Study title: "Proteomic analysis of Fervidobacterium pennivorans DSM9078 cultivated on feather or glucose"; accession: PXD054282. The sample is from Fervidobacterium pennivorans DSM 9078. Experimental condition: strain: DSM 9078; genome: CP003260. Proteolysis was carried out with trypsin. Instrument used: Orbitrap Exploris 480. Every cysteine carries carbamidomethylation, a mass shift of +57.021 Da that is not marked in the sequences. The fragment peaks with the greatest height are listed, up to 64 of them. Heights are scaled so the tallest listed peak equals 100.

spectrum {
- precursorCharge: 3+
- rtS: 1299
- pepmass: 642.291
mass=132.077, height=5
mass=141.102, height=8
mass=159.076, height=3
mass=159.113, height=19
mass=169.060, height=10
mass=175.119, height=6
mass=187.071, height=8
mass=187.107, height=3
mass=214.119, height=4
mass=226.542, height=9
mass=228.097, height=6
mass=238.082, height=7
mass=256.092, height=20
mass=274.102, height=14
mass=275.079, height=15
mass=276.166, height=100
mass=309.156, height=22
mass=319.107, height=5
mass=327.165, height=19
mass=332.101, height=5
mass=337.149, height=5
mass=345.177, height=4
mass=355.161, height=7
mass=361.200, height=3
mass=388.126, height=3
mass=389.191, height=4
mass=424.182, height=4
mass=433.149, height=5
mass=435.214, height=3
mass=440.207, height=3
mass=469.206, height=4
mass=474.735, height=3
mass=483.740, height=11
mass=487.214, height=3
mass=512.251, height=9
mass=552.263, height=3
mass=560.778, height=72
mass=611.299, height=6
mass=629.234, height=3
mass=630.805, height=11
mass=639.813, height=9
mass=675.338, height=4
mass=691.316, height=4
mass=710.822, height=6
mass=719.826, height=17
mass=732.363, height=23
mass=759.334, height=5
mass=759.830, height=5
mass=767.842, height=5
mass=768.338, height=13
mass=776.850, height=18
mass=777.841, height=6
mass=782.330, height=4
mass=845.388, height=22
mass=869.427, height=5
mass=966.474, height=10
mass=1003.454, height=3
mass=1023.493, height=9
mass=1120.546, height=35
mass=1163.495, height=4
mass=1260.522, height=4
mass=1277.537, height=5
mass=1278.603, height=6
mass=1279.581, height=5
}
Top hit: EGSVNCGTPGPHGGNLDTR
Reliability: very strong, 99%
Monoisotopic mass: 1923.8493 Da
Backbone bonds with an ion: 15 of 18
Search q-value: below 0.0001
Species: Fervidobacterium pennivorans
Neutral mass: 1923.851 Da
Residues whose order the peaks leave open: E1-G2, G14-L16
Labelled peaks:
y2	276.17
y11++	560.78
y11	1120.55
y7	732.36
b3-H2O	256.09
int SV-CO	159.11
y15++	776.85
y14++	719.83
int NC	275.08
b3	274.10
y15-NH3++	768.34
y13-H2O++	630.81
y9++	483.74
y9	966.47
b2-H2O	169.06
y10++	512.25
y13++	639.81
y10	1023.49
b2	187.07
b4-H2O	355.16
y14-H2O++	710.82
y1	175.12
y12++	611.30
y8	869.43
int CGT	319.11
int NCGT	433.15
int NCG	332.10
b16++	767.84
y6	675.34
int PGPH	389.19
b5-H2O	469.21
int VN	214.12
y11-NH3++	552.26
int SV	187.11
a2	159.08
y8++	435.21
y9-H2O++	474.74
b5	487.21
b6-H2O	629.23